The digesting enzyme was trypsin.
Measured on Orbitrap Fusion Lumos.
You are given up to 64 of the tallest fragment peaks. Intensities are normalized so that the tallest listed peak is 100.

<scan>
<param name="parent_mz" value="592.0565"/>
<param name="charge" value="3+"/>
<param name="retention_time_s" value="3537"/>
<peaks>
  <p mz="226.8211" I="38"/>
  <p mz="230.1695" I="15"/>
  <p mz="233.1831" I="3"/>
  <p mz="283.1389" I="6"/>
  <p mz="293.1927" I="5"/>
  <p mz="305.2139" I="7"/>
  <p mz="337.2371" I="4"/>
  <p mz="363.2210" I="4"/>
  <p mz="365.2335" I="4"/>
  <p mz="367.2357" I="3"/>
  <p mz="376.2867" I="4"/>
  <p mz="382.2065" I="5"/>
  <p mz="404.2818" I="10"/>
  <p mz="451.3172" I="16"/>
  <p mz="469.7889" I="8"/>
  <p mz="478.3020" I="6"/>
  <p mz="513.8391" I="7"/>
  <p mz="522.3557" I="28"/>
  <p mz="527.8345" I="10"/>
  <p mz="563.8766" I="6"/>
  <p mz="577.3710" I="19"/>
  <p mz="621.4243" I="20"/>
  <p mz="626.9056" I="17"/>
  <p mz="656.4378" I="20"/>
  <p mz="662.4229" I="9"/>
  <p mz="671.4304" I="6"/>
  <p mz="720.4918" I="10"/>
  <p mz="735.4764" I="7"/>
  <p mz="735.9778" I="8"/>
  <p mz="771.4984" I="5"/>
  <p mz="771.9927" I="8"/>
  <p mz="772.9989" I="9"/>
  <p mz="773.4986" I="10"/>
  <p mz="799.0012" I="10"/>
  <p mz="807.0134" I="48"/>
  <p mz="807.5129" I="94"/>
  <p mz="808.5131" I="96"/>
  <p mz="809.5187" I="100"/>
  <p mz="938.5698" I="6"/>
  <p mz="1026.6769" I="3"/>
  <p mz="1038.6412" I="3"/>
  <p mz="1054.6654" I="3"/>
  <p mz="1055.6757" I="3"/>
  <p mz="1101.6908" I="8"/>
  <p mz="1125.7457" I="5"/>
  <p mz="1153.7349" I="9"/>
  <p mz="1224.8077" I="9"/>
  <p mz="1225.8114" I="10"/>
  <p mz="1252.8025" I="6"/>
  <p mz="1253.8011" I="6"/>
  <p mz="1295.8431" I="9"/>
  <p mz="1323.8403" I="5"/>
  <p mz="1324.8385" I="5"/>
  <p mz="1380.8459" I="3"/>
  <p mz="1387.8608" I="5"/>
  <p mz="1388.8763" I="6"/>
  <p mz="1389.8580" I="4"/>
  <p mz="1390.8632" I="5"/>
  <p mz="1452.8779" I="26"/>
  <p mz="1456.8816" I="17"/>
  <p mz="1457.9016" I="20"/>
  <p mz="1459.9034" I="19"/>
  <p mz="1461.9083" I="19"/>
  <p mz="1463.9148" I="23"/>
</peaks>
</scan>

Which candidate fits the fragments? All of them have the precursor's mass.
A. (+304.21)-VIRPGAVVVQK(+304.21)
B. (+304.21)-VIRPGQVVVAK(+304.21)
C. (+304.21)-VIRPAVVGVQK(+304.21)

The answer is B, (+304.21)-VIRPGQVVVAK(+304.21). The matched b and y ions number 6 for A, 16 for B and 7 for C.

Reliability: very high, 99%
Fragment matches: [(522.3557, "y2"), (621.4243, "y3"), (656.4378, "b3-NH3"), (577.3710, "b8++"), (626.9056, "b9++"), (451.3172, "y1"), (720.4918, "y4"), (527.8345, "b7++"), (404.2818, "b1"), (1225.8114, "a9 iso1"), (1224.8077, "a9"), (1153.7349, "b8"), (1295.8431, "a10"), (662.4229, "b10++"), (469.7889, "b6-NH3++"), (1101.6908, "y8"), (305.2139, "intact tag"), (1253.8011, "b9 iso1"), (478.3020, "b6++"), (283.1389, "internal PGQ"), (1252.8025, "b9"), (938.5698, "b6-NH3"), (1125.7457, "a8"), (382.2065, "internal PGQV"), (1324.8385, "b10 iso1"), (1323.8403, "b10"), (337.2371, "b3++"), (376.2867, "a1"), (1026.6769, "a7"), (1055.6757, "b7 iso1"), (1054.6654, "b7")]